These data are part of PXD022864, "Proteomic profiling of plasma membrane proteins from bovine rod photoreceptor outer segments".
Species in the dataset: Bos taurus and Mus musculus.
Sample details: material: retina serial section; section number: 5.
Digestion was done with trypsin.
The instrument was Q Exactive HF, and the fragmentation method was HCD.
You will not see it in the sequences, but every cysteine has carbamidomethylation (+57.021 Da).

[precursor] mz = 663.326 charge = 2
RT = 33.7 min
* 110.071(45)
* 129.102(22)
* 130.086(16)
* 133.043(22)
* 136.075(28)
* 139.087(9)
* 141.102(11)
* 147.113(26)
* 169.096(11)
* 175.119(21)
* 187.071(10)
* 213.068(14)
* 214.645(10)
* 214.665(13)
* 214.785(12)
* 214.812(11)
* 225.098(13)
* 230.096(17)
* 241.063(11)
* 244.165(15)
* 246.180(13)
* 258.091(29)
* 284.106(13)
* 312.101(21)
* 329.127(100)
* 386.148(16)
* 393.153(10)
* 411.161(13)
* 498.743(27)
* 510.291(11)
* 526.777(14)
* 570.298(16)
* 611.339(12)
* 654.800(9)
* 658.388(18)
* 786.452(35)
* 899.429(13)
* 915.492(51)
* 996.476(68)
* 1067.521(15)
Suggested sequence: DASHEQAVEAIR (0.99)
PTMs: none
Matched intensity: 28%
Cleavages seen: 6 of 11
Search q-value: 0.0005
Identified fragments: {"915.49": "y8+", "110.07": "imm. H", "786.45": "y7+", "175.12": "y1+", "658.39": "y6+", "570.30": "y10++", "526.78": "y9++", "411.16": "b4+", "187.07": "b2+", "393.15": "b4-H2O+"}